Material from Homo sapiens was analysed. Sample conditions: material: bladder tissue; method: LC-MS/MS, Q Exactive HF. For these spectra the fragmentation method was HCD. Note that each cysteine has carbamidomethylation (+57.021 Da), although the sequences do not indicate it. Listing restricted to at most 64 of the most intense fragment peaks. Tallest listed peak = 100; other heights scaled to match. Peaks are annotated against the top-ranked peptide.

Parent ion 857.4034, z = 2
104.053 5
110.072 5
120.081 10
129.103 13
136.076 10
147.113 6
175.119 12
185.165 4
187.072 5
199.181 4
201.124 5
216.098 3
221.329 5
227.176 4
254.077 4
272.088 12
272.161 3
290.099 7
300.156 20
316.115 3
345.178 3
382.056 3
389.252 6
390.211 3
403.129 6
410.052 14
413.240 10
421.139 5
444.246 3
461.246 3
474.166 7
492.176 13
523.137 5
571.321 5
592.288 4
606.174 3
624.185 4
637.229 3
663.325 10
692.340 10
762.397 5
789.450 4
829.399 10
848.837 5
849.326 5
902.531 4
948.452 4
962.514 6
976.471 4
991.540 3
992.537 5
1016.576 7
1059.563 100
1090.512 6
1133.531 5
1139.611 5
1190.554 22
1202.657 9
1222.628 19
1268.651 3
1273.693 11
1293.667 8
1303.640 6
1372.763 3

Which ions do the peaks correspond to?
  175.119 y1 +R
  390.211 y3 +SQ
  461.246 y4 +A
  592.288 y5 +M
  663.325 y6 +A
  762.397 y7 +V
  962.514 y9 +SL
  1059.563 y10 +P
  1222.628 y11 +Y
  1293.667 y12 +A
  290.099 b3 +N[+0.9840]SS
  421.139 b4 +M
  492.176 b5 +A
  272.088 b3-H2O
  403.129 b4-H2O
  474.166 b5-H2O
  637.229 b6-H2O
  201.124 internal SL
  216.098 internal SQ
  104.053 M immonium
  136.076 Y immonium

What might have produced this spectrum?
  N[+0.9840]SSMAYPSLVAMASQR (firm)

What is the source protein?
Immunoglobulin-binding protein 1 (IGBP1, P78318), residues 140 to 155.

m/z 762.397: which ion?
The annotation at m/z 762.397 is y7, which stands for the last 7 residues (VAMASQR), charge 1+.

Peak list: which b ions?
b3, b4 and b5.

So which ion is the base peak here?
The identity of the m/z 1059.563 peak is y10: the last 10 residues (PSLVAMASQR), charge 1+.